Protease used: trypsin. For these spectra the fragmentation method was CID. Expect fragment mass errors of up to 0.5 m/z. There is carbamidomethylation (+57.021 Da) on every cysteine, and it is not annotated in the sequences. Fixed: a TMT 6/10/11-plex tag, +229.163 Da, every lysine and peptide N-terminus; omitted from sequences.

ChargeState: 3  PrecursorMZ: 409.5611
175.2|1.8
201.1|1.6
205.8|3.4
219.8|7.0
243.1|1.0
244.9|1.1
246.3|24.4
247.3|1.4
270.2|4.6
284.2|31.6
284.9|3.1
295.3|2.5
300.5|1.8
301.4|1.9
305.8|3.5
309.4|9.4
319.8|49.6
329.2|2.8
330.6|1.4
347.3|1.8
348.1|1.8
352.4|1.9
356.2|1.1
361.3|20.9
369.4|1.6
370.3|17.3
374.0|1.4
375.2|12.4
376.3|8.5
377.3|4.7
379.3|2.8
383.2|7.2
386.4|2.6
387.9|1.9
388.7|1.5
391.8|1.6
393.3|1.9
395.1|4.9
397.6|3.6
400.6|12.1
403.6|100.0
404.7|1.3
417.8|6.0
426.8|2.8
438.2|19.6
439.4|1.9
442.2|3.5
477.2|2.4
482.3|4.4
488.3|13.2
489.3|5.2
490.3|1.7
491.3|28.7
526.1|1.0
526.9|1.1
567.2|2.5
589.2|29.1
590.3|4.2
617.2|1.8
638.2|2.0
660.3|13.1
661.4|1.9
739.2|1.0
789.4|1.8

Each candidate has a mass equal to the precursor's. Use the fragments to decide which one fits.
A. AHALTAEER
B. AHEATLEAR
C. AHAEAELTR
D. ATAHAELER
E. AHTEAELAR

B, AHEATLEAR. Compare the matched b and y ions: 8 for A, 23 for B, 11 for C, 7 for D and 14 for E.

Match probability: 0.99
Annotation: b2^2 at 219.8; y2 at 246.3; b3^2 at 284.2; y5^2 at 295.3; b4^2 at 319.8; b5-H2O^2 at 361.3; b5^2 at 370.3; y3 at 375.2; precursor-H2O^3 at 403.6; b6-H2O^2 at 417.8; b6^2 at 426.8; b2 at 438.2; b2 iso1 at 439.4; b7-H2O^2 at 482.3; y4 at 488.3; y4 iso1 at 489.3; b7^2 at 491.3; b3 at 567.2; y5 at 589.2; y5 iso1 at 590.3; b4 at 638.2; y6 at 660.3; y6 iso1 at 661.4